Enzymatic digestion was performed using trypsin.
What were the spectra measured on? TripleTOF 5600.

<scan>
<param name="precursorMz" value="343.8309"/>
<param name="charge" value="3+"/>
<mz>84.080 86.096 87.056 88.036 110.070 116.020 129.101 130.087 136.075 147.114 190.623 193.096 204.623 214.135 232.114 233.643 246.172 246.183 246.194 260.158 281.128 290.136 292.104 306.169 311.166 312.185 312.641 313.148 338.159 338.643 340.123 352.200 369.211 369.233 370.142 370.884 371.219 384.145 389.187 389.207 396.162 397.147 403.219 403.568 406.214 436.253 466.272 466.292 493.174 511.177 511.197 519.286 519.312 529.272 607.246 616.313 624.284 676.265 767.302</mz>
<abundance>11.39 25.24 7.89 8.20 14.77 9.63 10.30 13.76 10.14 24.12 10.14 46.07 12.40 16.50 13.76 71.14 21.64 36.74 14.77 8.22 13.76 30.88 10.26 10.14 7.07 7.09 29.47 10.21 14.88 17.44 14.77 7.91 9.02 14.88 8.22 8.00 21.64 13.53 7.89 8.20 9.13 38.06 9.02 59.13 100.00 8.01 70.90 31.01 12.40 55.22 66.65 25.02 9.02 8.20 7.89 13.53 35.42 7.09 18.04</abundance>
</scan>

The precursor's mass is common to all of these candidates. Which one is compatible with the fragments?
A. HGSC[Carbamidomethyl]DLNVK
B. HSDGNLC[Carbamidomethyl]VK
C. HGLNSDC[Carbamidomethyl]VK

B fits best. Matching the b and y ions to the spectrum gives 2 for A, 8 for B and 5 for C.

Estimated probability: 99%
Peak annotations:
- imm K-NH3, 84.080
- imm L/I, 86.096
- imm N, 87.056
- imm H, 110.070
- y(1)-H2O+, 129.101
- y(1)-NH3+, 130.087
- y(1)+, 147.114
- y(2)+, 246.183
- y(4)++, 260.158
- b(6)++, 312.641
- p-NH3+++, 338.159
- b(3)+, 340.123
- b(7)-NH3++, 384.145
- y(3)-NH3+, 389.187
- b(4)+, 397.147
- y(3)+, 406.214
- b(5)-H2O+, 493.174
- b(5)+, 511.197
- b(6)-NH3+, 607.246
- y(5)-NH3+, 616.313
- b(6)+, 624.284